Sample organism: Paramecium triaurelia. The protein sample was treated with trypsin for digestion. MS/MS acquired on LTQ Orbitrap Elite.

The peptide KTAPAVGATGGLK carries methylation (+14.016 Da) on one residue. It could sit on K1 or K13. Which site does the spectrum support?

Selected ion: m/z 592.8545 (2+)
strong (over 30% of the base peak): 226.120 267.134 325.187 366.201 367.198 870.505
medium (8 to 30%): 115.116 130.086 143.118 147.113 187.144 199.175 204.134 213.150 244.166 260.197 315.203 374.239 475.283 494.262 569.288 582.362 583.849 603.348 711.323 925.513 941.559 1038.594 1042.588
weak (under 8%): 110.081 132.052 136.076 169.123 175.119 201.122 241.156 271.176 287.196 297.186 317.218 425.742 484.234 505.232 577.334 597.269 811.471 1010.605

It is on K1, making the peptide K(me)TAPAVGATGGLK. For y1 at 147.113, y10 at 870.505 and b11 at 925.513, K1 gives a match and placement on K13 gives none.

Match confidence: 90%
Peak identities:
147.113 → y1
260.197 → y2
317.218 → y3
374.239 → y4
475.283 → y5
603.348 → y7
870.505 → y10
1042.588 → y12
244.166 → b2
315.203 → b3
582.362 → b6
811.471 → b9
925.513 → b11
1038.594 → b12
130.086 → y1-NH3
425.742 → b10-H2O++
1010.605 → a12
583.849 → prec-H2O++
325.187 → internal PAVG